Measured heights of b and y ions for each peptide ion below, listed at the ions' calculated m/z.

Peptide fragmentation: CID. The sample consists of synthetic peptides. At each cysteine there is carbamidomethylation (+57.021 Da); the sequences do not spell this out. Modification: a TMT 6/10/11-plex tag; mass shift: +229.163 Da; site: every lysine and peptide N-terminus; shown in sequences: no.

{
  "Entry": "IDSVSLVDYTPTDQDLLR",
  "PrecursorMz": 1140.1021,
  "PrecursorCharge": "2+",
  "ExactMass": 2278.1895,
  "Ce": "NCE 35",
  "mz": [343.25, 401.29, 458.28, 516.31, 545.31, 644.38, 731.41, 759.40, 844.50, 860.45, 911.47, 943.57, 957.50, 1058.59, 1221.66, 1322.70, 1336.64, 1435.71, 1520.80, 1548.79, 1635.83, 1734.89, 1763.89, 1821.92, 1878.92, 1936.95],
  "i": [30, 130, 270, 20, 120, 610, 160, 30, 210, 20, 10, 320, 340, 1000, 970, 220, 310, 190, 10, 90, 540, 40, 10, 250, 100, 80],
  "ion": ["b1", "y3", "b2", "y4", "b3", "b4", "b5", "y6", "b6", "y7", "y16^2+", "b7", "y8", "b8", "b9", "b10", "y11", "y12", "b12", "y13", "b13", "y15", "b14", "y16", "b15", "y17"]
}

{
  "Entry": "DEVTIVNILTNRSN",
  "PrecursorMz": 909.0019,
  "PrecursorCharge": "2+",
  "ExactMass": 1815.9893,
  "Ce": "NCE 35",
  "mz": [345.20, 376.19, 474.24, 490.24, 572.33, 573.31, 591.28, 674.36, 704.37, 787.44, 799.46, 817.45, 842.98, 886.51, 931.50, 1000.55, 1030.56, 1113.64, 1143.65, 1226.72, 1244.70, 1327.77, 1343.76, 1441.81, 1472.81],
  "i": [550, 30, 1000, 60, 60, 650, 200, 670, 300, 860, 660, 160, 530, 690, 490, 700, 700, 660, 320, 440, 730, 260, 410, 50, 300],
  "ion": ["b1", "y3", "b2", "y4", "y10^2+", "b3", "y5", "b4", "y6", "b5", "b12^2+", "y7", "b13^2+", "b6", "y8", "b7", "y9", "b8", "y10", "b9", "y11", "b10", "y12", "b11", "y13"]
}

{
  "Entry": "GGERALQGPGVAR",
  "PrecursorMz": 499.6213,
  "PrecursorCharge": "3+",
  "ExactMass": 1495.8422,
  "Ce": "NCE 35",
  "mz": [175.12, 246.16, 250.15, 278.66, 287.19, 315.18, 342.69, 344.21, 345.22, 350.70, 399.24, 402.25, 407.24, 471.27, 473.26, 512.80, 548.31, 556.32, 576.82, 577.33, 605.84, 626.35, 629.36, 661.87, 684.38, 700.39, 797.46, 813.48, 868.50, 941.54, 998.56, 1152.63],
  "i": [244, 89, 67, 22, 33, 400, 378, 67, 44, 100, 22, 144, 56, 244, 300, 211, 33, 844, 800, 844, 56, 989, 11, 1000, 600, 22, 222, 22, 178, 22, 11, 22],
  "ion": ["y1", "y2", "y5^2+", "y6^2+", "b1", "b4^2+", "y7^2+", "b2", "y3", "b5^2+", "y8^2+", "y4", "b6^2+", "b7^2+", "b3", "y10^2+", "b9^2+", "y6", "b10^2+", "y11^2+", "y12^2+", "b11^2+", "b4", "b12^2+", "y7", "b5", "y8", "b6", "y9", "b7", "b8", "b10"]
}

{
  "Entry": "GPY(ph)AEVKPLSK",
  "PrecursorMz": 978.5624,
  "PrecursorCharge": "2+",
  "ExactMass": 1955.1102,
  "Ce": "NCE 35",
  "mz": [287.19, 376.28, 463.31, 576.39, 627.27, 629.91, 642.34, 673.44, 690.87, 698.31, 747.41, 786.94, 790.93, 827.35, 835.47, 926.42, 1030.70, 1129.77, 1258.81, 1283.68, 1329.85, 1493.82, 1572.88, 1580.85, 1669.93],
  "i": [30, 470, 150, 30, 40, 20, 70, 1000, 20, 90, 90, 140, 40, 210, 410, 390, 400, 230, 50, 720, 90, 120, 20, 40, 100],
  "ion": ["b1", "y1", "y2", "y3", "b3", "y7^2+", "b7^2+", "y4", "b8^2+", "b4", "b9^2+", "y9^2+", "b10^2+", "b5", "y10^2+", "b6", "y5", "y6", "y7", "b7", "y8", "b9", "y9", "b10", "y10"]
}

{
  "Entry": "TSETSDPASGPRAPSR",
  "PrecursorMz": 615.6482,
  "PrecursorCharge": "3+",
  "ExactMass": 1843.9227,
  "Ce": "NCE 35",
  "mz": [498.27, 547.29, 649.83, 835.91, 850.40],
  "i": [1000, 20, 10, 10, 380],
  "ion": ["y10^2+", "b3", "y13^2+", "b15^2+", "b6"]
}

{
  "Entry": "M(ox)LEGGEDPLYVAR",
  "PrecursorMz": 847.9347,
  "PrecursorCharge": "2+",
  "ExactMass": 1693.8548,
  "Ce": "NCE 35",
  "mz": [619.33, 718.42, 833.45, 977.44, 1076.54, 1318.66],
  "i": [32, 1000, 32, 484, 65, 32],
  "ion": ["b3", "y6", "y7", "b7", "y10", "y12"]
}

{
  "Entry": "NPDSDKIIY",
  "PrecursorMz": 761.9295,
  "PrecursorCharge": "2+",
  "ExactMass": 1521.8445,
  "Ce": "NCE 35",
  "mz": [344.21, 441.27, 484.29, 556.29, 558.31, 590.33, 614.85, 643.32, 671.39, 765.51, 880.53, 967.57, 1082.59, 1179.65],
  "i": [360, 30, 10, 550, 230, 10, 820, 30, 1000, 150, 20, 400, 20, 410],
  "ion": ["b1", "b2", "y6^2+", "b3", "b6^2+", "y8^2+", "b7^2+", "b4", "b8^2+", "y4", "y5", "y6", "y7", "y8"]
}

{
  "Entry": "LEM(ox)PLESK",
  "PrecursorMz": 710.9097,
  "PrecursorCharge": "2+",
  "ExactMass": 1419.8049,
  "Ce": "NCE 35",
  "mz": [463.31, 472.30, 619.33, 802.49],
  "i": [1000, 1000, 500, 1000],
  "ion": ["y2", "b2", "b3", "y5"]
}

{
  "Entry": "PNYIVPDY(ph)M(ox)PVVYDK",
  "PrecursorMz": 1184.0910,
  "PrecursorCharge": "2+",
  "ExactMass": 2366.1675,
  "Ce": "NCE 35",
  "mz": [376.28, 441.27, 491.30, 604.33, 654.37, 717.41, 753.43, 816.48, 913.53, 949.56, 1028.56, 1096.59, 1271.59, 1339.62, 1418.63, 1454.65, 1551.70, 1614.75, 1650.77, 1713.82, 1763.85, 1876.88, 1926.92, 1991.91],
  "i": [160, 60, 40, 250, 150, 640, 150, 1000, 10, 130, 260, 30, 20, 140, 40, 60, 500, 60, 220, 60, 30, 20, 10, 90],
  "ion": ["y1", "b2", "y2", "b3", "y3", "b4", "y4", "b5", "b6", "y6", "b7", "y7", "b8", "y8", "b9", "y9", "y10", "b11", "y11", "b12", "y12", "b13", "y13", "b14"]
}

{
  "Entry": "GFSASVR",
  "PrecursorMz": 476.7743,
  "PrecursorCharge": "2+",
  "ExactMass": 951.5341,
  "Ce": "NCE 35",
  "mz": [175.12, 274.19, 287.19, 361.22, 432.26, 434.26, 519.29, 521.29, 592.33, 666.36, 679.36, 778.43],
  "i": [450, 50, 100, 30, 60, 400, 130, 150, 350, 110, 1000, 520],
  "ion": ["y1", "y2", "b1", "y3", "y4", "b2", "y5", "b3", "b4", "y6", "b5", "b6"]
}

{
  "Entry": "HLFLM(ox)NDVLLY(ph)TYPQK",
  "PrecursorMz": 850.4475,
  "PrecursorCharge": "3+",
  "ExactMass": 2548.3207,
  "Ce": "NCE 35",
  "mz": [301.20, 376.28, 382.73, 433.25, 444.25, 504.33, 558.79, 601.39, 608.32, 611.31, 627.38, 664.87, 667.85, 717.39, 721.41, 740.47, 764.45, 831.92, 865.50, 887.50, 893.45, 961.98, 974.98, 1001.54, 1023.50, 1035.51, 1087.53, 1092.06, 1108.53, 1116.57, 1215.64, 1221.61, 1328.72, 1441.81],
  "i": [20, 140, 10, 10, 10, 10, 50, 1000, 90, 20, 20, 140, 50, 20, 190, 20, 120, 110, 70, 70, 190, 70, 70, 10, 10, 10, 20, 10, 50, 50, 70, 30, 60, 10],
  "ion": ["y3^2+", "y1", "y4^2+", "y5^2+", "b5^2+", "y2", "b7^2+", "y3", "b8^2+", "y7^2+", "b3", "b9^2+", "y8^2+", "y9^2+", "b10^2+", "b4", "y4", "y11^2+", "y5", "b5", "b12^2+", "y13^2+", "b13^2+", "b6", "b14^2+", "y14^2+", "b15^2+", "y15^2+", "y6", "b7", "b8", "y7", "b9", "b10"]
}

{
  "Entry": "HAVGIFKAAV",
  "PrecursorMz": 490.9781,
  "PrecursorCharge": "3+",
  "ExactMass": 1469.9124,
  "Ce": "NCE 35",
  "mz": [260.16, 269.17, 297.68, 354.22, 382.75, 427.76, 439.29, 467.80, 537.33, 594.36, 606.39, 617.42, 641.91, 677.42, 707.44, 764.49],
  "i": [143, 143, 143, 1000, 286, 857, 143, 143, 286, 286, 1000, 286, 714, 286, 286, 429],
  "ion": ["y3", "b3^2+", "b4^2+", "b5^2+", "y5^2+", "b6^2+", "y6^2+", "y7^2+", "b3", "b4", "b7^2+", "y4", "b8^2+", "b9^2+", "b5", "y5"]
}

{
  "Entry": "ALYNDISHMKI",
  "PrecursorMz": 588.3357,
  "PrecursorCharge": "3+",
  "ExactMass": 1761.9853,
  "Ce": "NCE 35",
  "mz": [301.21, 379.23, 414.29, 422.75, 479.29, 489.36, 536.80, 572.30, 577.35, 620.40, 637.82, 675.36, 691.40, 731.90, 757.46, 806.42, 844.49, 919.51, 1006.54],
  "i": [32, 435, 274, 371, 290, 887, 16, 306, 129, 806, 161, 32, 97, 32, 274, 1000, 306, 290, 371],
  "ion": ["b1", "y4^2+", "b2", "y5^2+", "y6^2+", "y2", "y7^2+", "b8^2+", "b3", "y3", "b9^2+", "y9^2+", "b4", "y10^2+", "y4", "b5", "y5", "b6", "b7"]
}